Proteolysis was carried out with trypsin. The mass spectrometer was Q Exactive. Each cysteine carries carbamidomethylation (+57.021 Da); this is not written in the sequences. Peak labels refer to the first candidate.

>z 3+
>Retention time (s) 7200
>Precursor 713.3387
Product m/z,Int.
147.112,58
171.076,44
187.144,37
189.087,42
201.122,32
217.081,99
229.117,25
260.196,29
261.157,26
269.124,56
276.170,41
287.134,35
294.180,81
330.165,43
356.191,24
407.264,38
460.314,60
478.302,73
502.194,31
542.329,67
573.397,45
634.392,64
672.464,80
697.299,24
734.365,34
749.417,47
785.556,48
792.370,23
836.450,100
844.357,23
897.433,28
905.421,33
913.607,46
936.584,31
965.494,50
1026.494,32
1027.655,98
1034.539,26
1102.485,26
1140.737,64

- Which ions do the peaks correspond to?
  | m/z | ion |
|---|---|
| 147.11 | y1 +K |
| 294.18 | y2 +F |
| 407.26 | y3 +L |
| 478.30 | y4 +A |
| 634.39 | y6 +GV |
| 749.42 | y7 +D |
| 836.45 | y8 +S |
| 965.49 | y9 +E |
| 217.08 | b2 +TD |
| 330.17 | b3 +I |
| 734.37 | b6 +FKE |
| 897.43 | b7 +Y |
| 276.17 | y2-H2O |
| 189.09 | a2 |
| 201.12 | internal-DI-CO |
| 229.12 | internal-DI |
| 261.16 | internal-IF |

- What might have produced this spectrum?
  TDIFKEYEM(ox)ESDGVALFK 99%